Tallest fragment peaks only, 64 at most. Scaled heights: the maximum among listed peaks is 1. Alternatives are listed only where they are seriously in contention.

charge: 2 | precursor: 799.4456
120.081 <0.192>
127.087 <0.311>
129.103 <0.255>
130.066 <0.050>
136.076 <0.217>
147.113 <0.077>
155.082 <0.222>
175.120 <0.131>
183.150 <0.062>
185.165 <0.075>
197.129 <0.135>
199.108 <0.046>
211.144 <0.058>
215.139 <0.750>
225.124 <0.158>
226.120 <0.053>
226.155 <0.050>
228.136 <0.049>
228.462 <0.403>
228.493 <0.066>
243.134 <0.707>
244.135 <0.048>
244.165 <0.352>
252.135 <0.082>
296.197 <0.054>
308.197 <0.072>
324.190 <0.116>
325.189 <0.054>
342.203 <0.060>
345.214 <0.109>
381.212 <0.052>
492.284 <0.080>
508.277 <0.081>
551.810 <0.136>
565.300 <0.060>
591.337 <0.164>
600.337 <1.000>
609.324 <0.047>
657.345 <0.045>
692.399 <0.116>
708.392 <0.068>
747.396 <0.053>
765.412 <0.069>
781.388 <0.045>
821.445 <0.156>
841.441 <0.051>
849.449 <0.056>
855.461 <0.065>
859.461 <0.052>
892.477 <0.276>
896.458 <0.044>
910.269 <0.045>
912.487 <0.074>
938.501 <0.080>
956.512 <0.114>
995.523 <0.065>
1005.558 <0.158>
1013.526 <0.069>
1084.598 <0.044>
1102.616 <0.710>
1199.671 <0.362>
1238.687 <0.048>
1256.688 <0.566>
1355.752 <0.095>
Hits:
1. ELVGPPLAETVFTPK	99%
Chemical formula: C75H120N16O22
Bonds covered: 12 of 14
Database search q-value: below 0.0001
Protein: E3 SUMO-protein ligase RanBP2 (RANBP2, P49792)
Protein positions: 1384-1398
Species: Homo sapiens
Observed mass: 1596.877 Da
Fragment assignments:
120.081: F immonium
127.087: GP-CO internal
129.103: y(1)-H2O
147.113: y(1)
155.082: GP internal
183.150: PL-CO internal
199.108: TP internal
211.144: PL internal
215.139: a(2)
225.124: b(2)-H2O
226.155: y(2)-H2O
243.134: b(2)
244.165: y(2)
252.135: GPP internal
308.197: PPL internal
324.190: b(3)-H2O
342.203: b(3)
345.214: y(3)
381.212: b(4)-H2O
492.284: y(4)
508.277: PPLAE internal
551.810: y(10)++
591.337: y(11)-H2O++
600.337: y(11)++
609.324: PPLAET internal
692.399: y(6)
821.445: y(7)
892.477: y(8)
1005.558: y(9)
1084.598: y(10)-H2O
1102.616: y(10)
1199.671: y(11)
1238.687: y(12)-H2O
1256.688: y(12)
1355.752: y(13)

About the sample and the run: The sample is from Homo sapiens. Recorded for this sample: strain: HEK-293T; material: nuclear extract; extract: mNeonGreen-Trap immunoprecipitation. Proteins were digested with trypsin. The instrument was Orbitrap Exploris 480, and the fragmentation method was HCD.